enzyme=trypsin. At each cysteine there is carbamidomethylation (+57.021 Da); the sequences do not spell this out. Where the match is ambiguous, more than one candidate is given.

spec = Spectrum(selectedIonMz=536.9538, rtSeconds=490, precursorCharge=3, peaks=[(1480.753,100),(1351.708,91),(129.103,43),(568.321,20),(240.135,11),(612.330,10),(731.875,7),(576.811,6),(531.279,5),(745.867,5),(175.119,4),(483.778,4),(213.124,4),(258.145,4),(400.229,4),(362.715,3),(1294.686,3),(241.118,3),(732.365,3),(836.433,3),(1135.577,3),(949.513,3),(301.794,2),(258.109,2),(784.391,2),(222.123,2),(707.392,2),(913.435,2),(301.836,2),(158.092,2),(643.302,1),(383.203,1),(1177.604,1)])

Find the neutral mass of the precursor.
1607.840 Da [(m/z − 1.00728) × 3].

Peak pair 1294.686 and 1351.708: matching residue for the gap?
The spacing of 57.022 matches glycine (G), whose residue mass is 57.021.

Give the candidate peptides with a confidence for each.
KEGAAGELERPAPAGR
Probability correct: 0.99
Competing matches: none close

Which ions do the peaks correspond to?
158.092: y1-NH3
175.119: y1
240.135: b2-H2O
241.118: b2-NH3
258.109: int. EGA
258.145: b2
362.715: y7^2
383.203: y4-NH3
400.229: y4
483.778: y9^2
531.279: precursor-NH3^3
568.321: y6
576.811: y11^2
612.330: y12^2
643.302: b7
707.392: y7-NH3
731.875: y15-H2O^2
732.365: y15-NH3^2
836.433: y8-NH3
949.513: y9-NH3
1135.577: y11-NH3
1294.686: y13
1351.708: y14
1480.753: y15

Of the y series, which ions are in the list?
y1, y4, y6, y7, y9, y11, y12, y13, y14 and y15.